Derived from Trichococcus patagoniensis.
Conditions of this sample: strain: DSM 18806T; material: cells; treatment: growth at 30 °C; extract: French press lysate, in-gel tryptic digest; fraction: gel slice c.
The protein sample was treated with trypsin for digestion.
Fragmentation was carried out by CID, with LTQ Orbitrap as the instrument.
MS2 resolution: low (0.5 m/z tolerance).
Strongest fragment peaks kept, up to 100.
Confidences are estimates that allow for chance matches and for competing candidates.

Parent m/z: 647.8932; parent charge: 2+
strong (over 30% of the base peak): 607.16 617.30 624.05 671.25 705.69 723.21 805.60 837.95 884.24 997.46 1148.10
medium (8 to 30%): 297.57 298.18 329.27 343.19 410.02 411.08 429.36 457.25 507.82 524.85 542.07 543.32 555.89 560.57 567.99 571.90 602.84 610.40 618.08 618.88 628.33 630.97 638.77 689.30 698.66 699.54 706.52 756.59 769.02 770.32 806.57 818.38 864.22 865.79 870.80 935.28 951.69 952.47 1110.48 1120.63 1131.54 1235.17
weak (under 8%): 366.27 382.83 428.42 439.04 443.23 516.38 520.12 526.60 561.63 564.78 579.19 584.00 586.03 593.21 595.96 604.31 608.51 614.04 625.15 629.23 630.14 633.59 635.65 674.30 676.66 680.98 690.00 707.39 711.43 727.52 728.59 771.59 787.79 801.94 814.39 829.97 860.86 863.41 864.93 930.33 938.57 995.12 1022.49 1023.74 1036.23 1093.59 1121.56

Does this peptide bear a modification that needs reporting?
None.

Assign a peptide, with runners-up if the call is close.
ALLLNVVDNPVK
Certainty: high

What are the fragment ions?
b3+ 298.18
y3+ 343.19
y4-H2O+ 439.04
y4+ 457.25
y10++ 555.89
y5+ 571.90
b6-NH3+ 607.16
b6+ 624.05
b6+ iso1 625.15
p-H2O++ 638.77
y6+ 671.25
b7+ 723.21
y7+ 770.32
y8+ 884.24
b9-NH3+ 935.28
y9+ 997.46
y10+ 1110.48
b11-NH3+ 1131.54